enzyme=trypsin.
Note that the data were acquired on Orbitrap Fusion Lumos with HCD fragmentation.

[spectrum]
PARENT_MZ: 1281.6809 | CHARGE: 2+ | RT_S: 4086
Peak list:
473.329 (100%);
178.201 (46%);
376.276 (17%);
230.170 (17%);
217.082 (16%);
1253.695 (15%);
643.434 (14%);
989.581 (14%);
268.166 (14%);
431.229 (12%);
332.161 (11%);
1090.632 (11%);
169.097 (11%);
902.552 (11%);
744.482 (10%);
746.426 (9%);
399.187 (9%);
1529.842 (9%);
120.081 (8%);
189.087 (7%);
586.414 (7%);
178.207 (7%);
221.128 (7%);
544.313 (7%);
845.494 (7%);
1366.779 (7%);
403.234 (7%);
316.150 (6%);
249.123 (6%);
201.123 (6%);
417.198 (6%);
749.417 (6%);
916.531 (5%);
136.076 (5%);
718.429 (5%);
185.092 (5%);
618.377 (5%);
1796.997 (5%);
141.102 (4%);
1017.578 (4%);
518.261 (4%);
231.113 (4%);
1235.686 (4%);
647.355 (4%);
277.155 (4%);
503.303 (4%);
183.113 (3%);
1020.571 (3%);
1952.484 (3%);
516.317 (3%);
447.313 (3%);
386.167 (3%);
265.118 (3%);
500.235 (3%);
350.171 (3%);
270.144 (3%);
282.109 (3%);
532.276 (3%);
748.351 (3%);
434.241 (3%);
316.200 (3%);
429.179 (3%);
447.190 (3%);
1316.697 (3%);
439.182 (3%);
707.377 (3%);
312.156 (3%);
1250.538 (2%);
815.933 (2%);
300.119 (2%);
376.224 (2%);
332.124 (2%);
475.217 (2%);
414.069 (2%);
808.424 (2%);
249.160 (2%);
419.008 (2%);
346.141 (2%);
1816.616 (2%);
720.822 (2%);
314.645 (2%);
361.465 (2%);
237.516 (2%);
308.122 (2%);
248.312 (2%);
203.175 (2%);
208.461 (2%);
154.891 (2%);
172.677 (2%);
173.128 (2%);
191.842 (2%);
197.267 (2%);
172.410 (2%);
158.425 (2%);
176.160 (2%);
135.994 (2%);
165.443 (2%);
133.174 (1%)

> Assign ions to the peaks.
376.276 y1, 473.329 y2, 586.414 y3, 643.434 y4, 744.482 y5, 902.552 y7, 989.581 y8, 1090.632 y9, 1253.695 y10, 1366.779 y11, 1529.842 y12, 1796.997 y15, 217.082 b2, 316.150 b3, 417.198 b4, 1235.686 y10-18, 399.187 b4-18, 748.351 b7-18, 189.087 a2, 141.102 PA-28 internal, 169.097 PA internal, 173.128 VT-28 internal, 183.113 VT-18 internal, 201.123 VT internal, 221.128 TF-28 internal, 231.113 TF-18 internal, 249.123 TF internal, 249.160 YI-28 internal, 265.118 YT internal, 268.166 PAV internal, 270.144 TPA internal, 277.155 YI internal, 332.161 TFT-18 internal, 350.171 TFT internal, 376.224 VYI internal, 431.229 PAVY internal, 544.313 PAVYI internal, 707.377 PAVYIY internal, 120.081 F immonium, 136.076 Y immonium, 230.170 cleaved tag

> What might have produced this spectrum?
SEVTFTTPAVYIYTSGTTGLPK[TMT6plex]
Posterior probability: 99%

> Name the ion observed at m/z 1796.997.
Ion y15 is the peak at m/z 1796.997: the last 15 residues (PAVYIYTSGTTGLPK), charge 1+.

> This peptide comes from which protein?
Long-chain fatty acid transport protein 2 (Slc27a2, O35488), residues 212 to 233.

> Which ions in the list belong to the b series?
b2, b3 and b4.

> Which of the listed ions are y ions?
y1, y2, y3, y4, y5, y7, y8, y9, y10, y11, y12 and y15.